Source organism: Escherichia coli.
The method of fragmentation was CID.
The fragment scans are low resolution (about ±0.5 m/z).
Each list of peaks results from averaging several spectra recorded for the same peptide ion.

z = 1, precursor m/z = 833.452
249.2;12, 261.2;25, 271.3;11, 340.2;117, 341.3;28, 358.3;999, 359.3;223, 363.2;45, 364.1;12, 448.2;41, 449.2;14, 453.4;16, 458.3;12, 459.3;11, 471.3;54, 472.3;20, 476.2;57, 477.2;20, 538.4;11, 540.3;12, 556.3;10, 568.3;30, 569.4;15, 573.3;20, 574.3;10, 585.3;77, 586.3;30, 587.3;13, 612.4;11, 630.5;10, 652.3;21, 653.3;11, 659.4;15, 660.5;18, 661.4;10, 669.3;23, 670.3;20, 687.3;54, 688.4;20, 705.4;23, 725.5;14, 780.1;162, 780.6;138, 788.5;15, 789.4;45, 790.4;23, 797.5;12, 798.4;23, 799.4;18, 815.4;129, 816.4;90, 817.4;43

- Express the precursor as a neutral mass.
  Evaluating 1 × (m/z − 1.00728) gives 832.445 Da.

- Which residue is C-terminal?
  K, that is, lysine.

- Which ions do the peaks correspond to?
  y4 (358.3), y5 (471.3), y6 (585.3), y4-H2O (340.2), b7-H2O (669.3), parent-H2O (815.4), y4 13C (359.3), y5 13C (472.3), y6 13C (586.3)

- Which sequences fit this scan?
  TFNIPGGK, probability 99%